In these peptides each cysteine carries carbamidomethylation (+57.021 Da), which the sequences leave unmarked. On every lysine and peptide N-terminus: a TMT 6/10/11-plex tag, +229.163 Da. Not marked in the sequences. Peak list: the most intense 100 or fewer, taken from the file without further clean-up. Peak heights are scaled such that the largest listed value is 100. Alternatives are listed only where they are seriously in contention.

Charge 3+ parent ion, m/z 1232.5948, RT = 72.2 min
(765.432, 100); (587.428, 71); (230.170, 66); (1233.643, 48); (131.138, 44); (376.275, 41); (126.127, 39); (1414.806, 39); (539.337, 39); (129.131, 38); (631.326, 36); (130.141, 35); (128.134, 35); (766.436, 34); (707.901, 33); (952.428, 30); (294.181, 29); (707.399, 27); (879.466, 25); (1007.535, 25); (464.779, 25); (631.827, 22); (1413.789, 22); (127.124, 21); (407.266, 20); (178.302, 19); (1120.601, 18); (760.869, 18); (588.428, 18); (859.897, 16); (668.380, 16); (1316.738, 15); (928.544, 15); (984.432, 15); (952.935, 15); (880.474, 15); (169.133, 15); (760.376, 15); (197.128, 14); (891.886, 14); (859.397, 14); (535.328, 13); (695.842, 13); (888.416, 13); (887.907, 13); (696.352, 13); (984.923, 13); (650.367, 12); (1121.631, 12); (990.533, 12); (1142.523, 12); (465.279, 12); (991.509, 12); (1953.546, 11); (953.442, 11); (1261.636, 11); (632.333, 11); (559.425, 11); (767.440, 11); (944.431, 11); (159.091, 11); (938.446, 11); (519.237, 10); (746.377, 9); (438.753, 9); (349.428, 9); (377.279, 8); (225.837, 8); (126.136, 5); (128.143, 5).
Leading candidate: KPEDW[+31.9898]DEEM[+15.9949]DGEWEPPVIQNPEYK, strong
Modifications: dioxidation on W5 and oxidation on M9; Chemical formula: C156[13C]12H246N33[15N]3O55S; Theoretical neutral mass: 3694.7594 Da; Matched intensity: 75%; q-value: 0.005; Observed mass: 3694.763 Da; Order not fixed by the main ion series: P2-E3, W5-D6, M9-E12, W13-E14, P16-I18
Ions assigned: 376.275: y1, 539.337: y2, 668.380: y3, 765.432: y4, 879.466: y5, 1007.535: y6, 1316.738: y9, 1413.789: y10, 707.399: y10 2+, 587.428: b1, 407.266: b3 2+, 928.544: b4, 464.779: b4 2+, 1261.636: b6, 631.326: b6 2+, 695.842: b7 2+, 760.376: b8 2+, 984.432: b12 2+, 650.367: y3-H2O, 559.425: a1, 1233.643: a6, 169.133: int(PV-CO), 197.128: int(PV), 294.181: int(PPV), 159.091: Imm-W, 230.170: cleaved tag, 126.127: tag reporter, 126.136: tag reporter, 127.124: tag reporter, 128.134: tag reporter, 128.143: tag reporter, 129.131: tag reporter, 130.141: tag reporter, 131.138: tag reporter, 377.279: y1 isotope, 465.279: b4 2+ isotope, 588.428: b1 isotope, 631.827: b6 2+ isotope, 632.333: b6 2+ 2nd isotope, 707.901: y10 2+ isotope, 766.436: y4 isotope, 767.440: y4 2nd isotope, 880.474: y5 isotope

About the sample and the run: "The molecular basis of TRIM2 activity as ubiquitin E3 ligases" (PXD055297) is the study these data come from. Species listed for the study: Homo sapiens and Mus musculus. Conditions of this sample: method: TMT isobaric labelling, high pH reversed-phase fractionation, nanoLC-MS/MS DDA; fraction: fraction 10. Proteolysis: trypsin. Spectra were acquired by HCD fragmentation.